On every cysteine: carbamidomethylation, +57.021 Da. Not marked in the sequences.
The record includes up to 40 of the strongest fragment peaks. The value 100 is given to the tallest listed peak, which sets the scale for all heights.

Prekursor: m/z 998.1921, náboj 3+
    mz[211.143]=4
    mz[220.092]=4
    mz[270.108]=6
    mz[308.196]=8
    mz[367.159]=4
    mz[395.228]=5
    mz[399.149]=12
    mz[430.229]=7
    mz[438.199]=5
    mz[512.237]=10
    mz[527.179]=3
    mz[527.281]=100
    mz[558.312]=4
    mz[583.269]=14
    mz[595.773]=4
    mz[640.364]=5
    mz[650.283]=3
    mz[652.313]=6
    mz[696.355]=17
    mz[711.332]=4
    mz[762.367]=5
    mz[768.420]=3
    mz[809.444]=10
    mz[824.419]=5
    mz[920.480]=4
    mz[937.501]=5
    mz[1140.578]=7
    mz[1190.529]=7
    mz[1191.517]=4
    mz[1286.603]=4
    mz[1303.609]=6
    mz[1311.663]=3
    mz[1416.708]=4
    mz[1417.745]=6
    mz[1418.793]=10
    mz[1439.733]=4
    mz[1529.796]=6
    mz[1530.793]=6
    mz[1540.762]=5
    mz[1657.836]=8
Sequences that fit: {"QEYVELGDQQLLLQPGDEIAIIPPISGG": "good"}
PTMs: none | Precursor error: +3.5 ppm | Share of listed intensity explained: 64% | Backbone bonds with an ion: 10 of 27 | Protein: Molybdopterin synthase sulfur carrier subunit (Mocs2, A0A8C2QMN9) | Position in protein: 61-88 | Organism: Cricetulus griseus | Precursor neutral mass: 2991.554 Da | Order not shown by the fragments: Q1-L6, G7-Q10, P15-I21, P24-I25, S26-G28
Ions assigned: int IP (211.143); y3 (220.092); int PGD (270.108); int IPP (308.196); int PPIS (395.228); int PGDE (399.149); y5 (430.229); int PGDEI (512.237); y6 (527.281); int PGDEIA (583.269); y7 (640.364); b6 (762.367); b10 (1190.529); b11 (1303.609); b12 (1416.708); b13 (1529.796); b13 13C (1530.793); b14 (1657.836)

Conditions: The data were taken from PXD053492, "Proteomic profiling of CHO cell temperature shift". This one is from Cricetulus griseus. Protein cleavage by trypsin. Instrument and fragmentation method: Orbitrap Eclipse, HCD.